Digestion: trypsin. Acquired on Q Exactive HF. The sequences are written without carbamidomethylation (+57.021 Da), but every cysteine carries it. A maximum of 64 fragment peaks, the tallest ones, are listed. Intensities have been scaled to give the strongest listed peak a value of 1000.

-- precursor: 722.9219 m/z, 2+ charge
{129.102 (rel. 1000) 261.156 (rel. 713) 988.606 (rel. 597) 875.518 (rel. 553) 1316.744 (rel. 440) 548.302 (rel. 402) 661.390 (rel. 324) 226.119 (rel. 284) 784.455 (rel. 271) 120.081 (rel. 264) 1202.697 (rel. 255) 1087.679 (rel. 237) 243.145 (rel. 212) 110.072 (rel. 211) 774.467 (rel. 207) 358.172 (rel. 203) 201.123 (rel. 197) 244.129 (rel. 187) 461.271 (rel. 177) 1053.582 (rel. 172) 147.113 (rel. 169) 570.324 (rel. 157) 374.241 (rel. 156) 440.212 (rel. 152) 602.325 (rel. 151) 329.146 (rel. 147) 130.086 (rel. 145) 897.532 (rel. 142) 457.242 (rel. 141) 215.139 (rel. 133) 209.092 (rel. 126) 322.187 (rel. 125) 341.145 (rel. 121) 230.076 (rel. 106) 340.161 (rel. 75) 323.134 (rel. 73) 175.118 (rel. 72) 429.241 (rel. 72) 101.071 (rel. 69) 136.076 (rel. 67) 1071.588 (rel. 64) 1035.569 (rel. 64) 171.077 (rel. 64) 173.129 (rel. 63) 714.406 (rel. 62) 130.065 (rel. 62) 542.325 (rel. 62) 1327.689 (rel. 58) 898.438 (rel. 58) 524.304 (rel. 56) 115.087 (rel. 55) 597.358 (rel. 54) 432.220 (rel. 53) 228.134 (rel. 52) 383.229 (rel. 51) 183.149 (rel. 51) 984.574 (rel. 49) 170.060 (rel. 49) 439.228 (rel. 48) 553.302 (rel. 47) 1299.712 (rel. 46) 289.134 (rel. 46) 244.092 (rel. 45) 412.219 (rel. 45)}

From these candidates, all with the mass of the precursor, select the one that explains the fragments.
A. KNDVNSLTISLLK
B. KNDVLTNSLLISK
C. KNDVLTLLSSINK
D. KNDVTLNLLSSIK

Choose C, KNDVLTLLSSINK. b and y ions that find a matching peak: 8 for A, 11 for B, 19 for C and 9 for D.

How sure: confident
Fragment annotation:
y1: 147.113
y2: 261.156
y3: 374.241
y4: 461.271
y5: 548.302
y6: 661.390
y7: 774.467
y8: 875.518
y9: 988.606
y10: 1087.679
y11: 1202.697
y12: 1316.744
b2: 243.145
b3: 358.172
b4: 457.242
b5: 570.324
b7: 784.455
b8: 897.532
b9: 984.574
y1-18: 129.102
y1-17: 130.086
y2-17: 244.129
y6-18^2: 322.187
y12-17: 1299.712
b2-17: 226.119
b3-18: 340.161
b3-17: 341.145
b4-18: 439.228
b4-17: 440.212
b5-17: 553.302
b10-18: 1053.582
a5: 542.325
p-17^2: 714.406
int LS-28: 173.129
int LS: 201.123
int LT: 215.139
int IN: 228.134
int ND: 230.076
int NDV: 329.146